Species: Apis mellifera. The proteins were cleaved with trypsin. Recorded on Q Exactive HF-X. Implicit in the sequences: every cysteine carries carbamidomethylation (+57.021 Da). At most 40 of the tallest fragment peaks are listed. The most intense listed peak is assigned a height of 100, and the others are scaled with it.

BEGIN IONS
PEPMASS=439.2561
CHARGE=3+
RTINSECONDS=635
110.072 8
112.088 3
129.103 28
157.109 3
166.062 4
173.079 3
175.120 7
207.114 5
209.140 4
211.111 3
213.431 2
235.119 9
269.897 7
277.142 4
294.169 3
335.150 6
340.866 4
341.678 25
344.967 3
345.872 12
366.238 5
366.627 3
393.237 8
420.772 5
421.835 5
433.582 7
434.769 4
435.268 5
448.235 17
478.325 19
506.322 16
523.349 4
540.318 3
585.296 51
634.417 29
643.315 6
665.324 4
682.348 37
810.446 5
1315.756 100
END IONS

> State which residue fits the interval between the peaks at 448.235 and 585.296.
The separation is 137.061, consistent with histidine (H) at residue mass 137.059.

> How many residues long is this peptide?
Peptide length = 10 residues.

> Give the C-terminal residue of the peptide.
The residue is arginine (R).

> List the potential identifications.
1) RHVIKPHICR (near certain)

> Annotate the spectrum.
110.072  immonium H
112.088  immonium R-NH3
157.109  y1-H2O
175.120  y1
235.119  internal-PH
277.142  b2-NH3
294.169  b2
335.150  y2
341.678  y5^2+
366.238  b6^2+
393.237  b3
433.582  precursor-NH3^3+
434.769  b7^2+
448.235  y3
478.325  a4
506.322  b4
585.296  y4
634.417  b5
665.324  y5-NH3
682.348  y5
810.446  y6
1315.756  precursor

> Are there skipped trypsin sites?
1, located after R1.